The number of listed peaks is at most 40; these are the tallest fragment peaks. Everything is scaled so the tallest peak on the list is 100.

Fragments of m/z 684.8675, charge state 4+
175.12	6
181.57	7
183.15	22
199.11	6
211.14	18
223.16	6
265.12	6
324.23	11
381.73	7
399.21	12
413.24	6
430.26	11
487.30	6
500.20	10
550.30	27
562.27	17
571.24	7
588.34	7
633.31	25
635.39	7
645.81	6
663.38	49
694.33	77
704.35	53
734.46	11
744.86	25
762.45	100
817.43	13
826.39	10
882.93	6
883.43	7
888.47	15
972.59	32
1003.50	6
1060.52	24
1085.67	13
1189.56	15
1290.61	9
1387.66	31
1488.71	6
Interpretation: HIK[Acetyl]ELVPIIYTPTEGDAIAAYSHR
Probability: 95%
Could also be: none found
Mods: acetylation on K3; Molecular formula: C125H194N32O37; Explained intensity: 99%; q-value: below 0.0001; Organism: Saccharomyces cerevisiae; Neutral mass: 2735.441 Da
Assigned peaks: 762.45 (b6) | 694.33 (y13++) | 704.35 (y6) | 663.38 (b5) | 972.59 (b8) | 1387.66 (y13) | 550.30 (b4) | 633.31 (y5) | 744.86 (y14++) | 1060.52 (y10) | 183.15 (int(PI-CO)) | 211.14 (int(PI)) | 562.27 (y4) | 888.47 (y8) | 1189.56 (y11) | 817.43 (y7) | 1085.67 (b9) | 399.21 (y3) | 734.46 (a6) | 324.23 (int(PII)) | 430.26 (b7++) | 500.20 (int(PTEGD)) | 826.39 (y15++) | 1290.61 (y12) | 381.73 (b6++) | 883.43 (y16++ iso1) | 635.39 (a5) | 588.34 (int(PIIYT)) | 571.24 (int(PTEGDA)) | 175.12 (y1) | 413.24 (int(IK[Acetyl]E)) | 1003.50 (y9) | 882.93 (y16++) | 645.81 (y12++) | 199.11 (int(TP)) | 487.30 (int(PIIY)) | 223.16 (a2) | 265.12 (int(YT)) | 1488.71 (y14)

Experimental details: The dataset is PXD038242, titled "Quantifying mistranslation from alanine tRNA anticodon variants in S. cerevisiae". The sample was obtained from Saccharomyces cerevisiae. Sample details: material: cells; medium: medium lacking leucine and uracil. Digestion protease: trypsin. The fragmentation method was HCD, and the measurements were made on Orbitrap Eclipse.